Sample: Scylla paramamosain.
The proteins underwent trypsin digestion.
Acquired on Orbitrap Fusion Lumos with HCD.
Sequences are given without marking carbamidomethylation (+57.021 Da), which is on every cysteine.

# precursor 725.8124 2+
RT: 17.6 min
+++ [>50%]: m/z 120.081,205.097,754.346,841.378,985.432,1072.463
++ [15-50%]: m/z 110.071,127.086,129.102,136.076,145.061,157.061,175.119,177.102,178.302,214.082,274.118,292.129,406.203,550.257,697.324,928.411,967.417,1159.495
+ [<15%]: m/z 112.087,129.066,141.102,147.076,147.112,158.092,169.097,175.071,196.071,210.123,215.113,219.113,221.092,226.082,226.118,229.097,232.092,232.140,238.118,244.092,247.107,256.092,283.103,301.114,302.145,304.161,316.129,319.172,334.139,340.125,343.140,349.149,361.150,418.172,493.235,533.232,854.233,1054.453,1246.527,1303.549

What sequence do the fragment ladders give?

Precursor: m/z 725.8124; charge: 2+; neutral mass: 1449.610 Da.

The y series is read from the C-terminus and starts from water plus a proton (19.018):
y1 175.119: +156.101 = R
y2 232.140: +57.021 = G
y3 319.172: +87.032 = S
y4 406.203: +87.031 = S
y5 493.235: +87.032 = S
y6 550.257: +57.022 = G
y7 697.324: +147.067 = F
y8 754.346: +57.022 = G
y9 841.378: +87.032 = S
y10 928.411: +87.033 = S
y11 985.432: +57.021 = G
y12 1072.463: +87.031 = S
y13 1159.495: +87.032 = S
y14 1246.527: +87.032 = S
y15 1303.549: +57.022 = G
Final y -> MH+: 147.07 = F

b ions, from the N-terminus, starting at a proton (1.007):
b2 205.097: +204.090 = perhaps F + G (order unknown)
b3 292.129: +87.032 = S

The peptide FGSSSGSSGFGSSSGR is the match, with a theoretical mass of 1449.612 Da.

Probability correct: 0.99
Explained peaks: 175.119 is y1, 232.140 is y2, 319.172 is y3, 406.203 is y4, 493.235 is y5, 550.257 is y6, 697.324 is y7, 754.346 is y8, 841.378 is y9, 928.411 is y10, 985.432 is y11, 1072.463 is y12, 1159.495 is y13, 1246.527 is y14, 1303.549 is y15, 205.097 is b2, 292.129 is b3, 158.092 is y1-NH3, 215.113 is y2-NH3, 302.145 is y3-NH3, 533.232 is y6-NH3, 967.417 is y11-H2O, 1054.453 is y12-H2O, 274.118 is b3-H2O, 361.150 is b4-H2O, 177.102 is a2, 145.061 is internal-GS, 147.076 is internal-SS-CO, 157.061 is internal-SS-H2O, 175.071 is internal-SS, 214.082 is internal-GSS-H2O, 232.092 is internal-GSS, 349.149 is internal-SGFG, 112.087 is imm R-NH3, 120.081 is imm F